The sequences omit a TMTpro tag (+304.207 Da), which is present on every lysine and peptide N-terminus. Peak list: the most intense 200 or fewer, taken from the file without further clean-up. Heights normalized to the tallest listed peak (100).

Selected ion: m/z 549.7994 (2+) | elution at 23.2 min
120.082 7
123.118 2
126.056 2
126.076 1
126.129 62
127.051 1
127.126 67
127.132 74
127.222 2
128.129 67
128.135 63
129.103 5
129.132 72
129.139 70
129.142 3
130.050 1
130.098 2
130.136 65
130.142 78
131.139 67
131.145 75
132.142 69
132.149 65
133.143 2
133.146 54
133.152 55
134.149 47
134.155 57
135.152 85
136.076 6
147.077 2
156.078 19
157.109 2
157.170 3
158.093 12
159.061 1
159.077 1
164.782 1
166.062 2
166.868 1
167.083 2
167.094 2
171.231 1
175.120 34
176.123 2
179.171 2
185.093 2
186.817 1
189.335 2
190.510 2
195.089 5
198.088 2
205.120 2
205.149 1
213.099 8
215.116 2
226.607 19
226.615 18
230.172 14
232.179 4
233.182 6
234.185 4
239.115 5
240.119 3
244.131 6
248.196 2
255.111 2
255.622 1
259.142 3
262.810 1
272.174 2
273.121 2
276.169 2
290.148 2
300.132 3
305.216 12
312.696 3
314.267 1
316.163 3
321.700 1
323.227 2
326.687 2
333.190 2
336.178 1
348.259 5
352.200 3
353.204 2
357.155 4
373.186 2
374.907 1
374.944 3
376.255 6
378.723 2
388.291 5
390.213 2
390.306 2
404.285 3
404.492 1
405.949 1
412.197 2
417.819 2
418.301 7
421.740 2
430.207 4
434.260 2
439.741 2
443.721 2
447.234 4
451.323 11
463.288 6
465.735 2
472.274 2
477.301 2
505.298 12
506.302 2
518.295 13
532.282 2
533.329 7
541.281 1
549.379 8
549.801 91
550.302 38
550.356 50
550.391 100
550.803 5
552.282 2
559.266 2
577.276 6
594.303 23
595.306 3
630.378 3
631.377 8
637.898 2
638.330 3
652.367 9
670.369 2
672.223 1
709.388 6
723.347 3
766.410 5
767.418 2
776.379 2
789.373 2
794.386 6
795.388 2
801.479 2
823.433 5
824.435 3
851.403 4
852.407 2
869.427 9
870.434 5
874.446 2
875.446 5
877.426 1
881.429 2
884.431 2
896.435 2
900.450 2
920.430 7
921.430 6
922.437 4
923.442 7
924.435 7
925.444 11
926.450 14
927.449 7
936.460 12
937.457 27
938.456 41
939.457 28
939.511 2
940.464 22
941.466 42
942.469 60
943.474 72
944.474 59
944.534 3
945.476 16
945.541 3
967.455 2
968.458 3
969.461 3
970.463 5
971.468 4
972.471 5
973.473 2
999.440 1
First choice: AEFGGGTR (almost certain, 99%)
Modified residues: only the fixed ones
Monoisotopic mass: 1097.5790 Da
Error: +4.8 ppm
Intensity explained: 61%
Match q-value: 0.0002
Organism: Mus musculus
Observed mass: 1097.584 Da
Residues whose order the peaks leave open: none
Ion assignments: 120.082: F immonium, 126.129: tag reporter, 127.126: tag reporter, 127.132: tag reporter, 128.129: tag reporter, 128.135: tag reporter, 129.132: tag reporter, 129.139: tag reporter, 129.142: tag reporter, 130.136: tag reporter, 130.142: tag reporter, 131.139: tag reporter, 131.145: tag reporter, 132.142: tag reporter, 132.149: tag reporter, 133.143: tag reporter, 133.146: tag reporter, 133.152: tag reporter, 134.149: tag reporter, 134.155: tag reporter, 135.152: tag reporter, 157.109: y1-H2O, 158.093: y1-NH3, 175.120: y1, 176.123: y1 M+1, 215.116: y5-H2O++, 259.142: y2-NH3, 273.121: int(GGGT), 276.169: y2, 305.216: whole tag, 316.163: y3-NH3, 333.190: y3, 348.259: a1, 373.186: y4-NH3, 376.255: b1, 390.213: y4, 430.207: y5-NH3, 447.234: y5, 477.301: a2, 505.298: b2, 506.302: b2 M+1, 541.281: precursor-NH3++, 549.801: precursor++, 550.302: precursor++ M+1, 550.803: precursor++ M+2, 577.276: y6-NH3, 594.303: y6, 595.306: y6 M+1, 652.367: b3, 709.388: b4, 723.347: y7, 766.410: b5, 767.418: b5 M+1, 823.433: b6, 824.435: b6 M+1

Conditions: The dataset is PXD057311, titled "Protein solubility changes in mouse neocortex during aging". Sample species: Mus musculus. Sample conditions: run type: fraction series; material: neocortex; fraction: basic pH fraction 54. Proteolysis: trypsin. The fragmentation method was HCD, and the measurements were made on Orbitrap Exploris 480.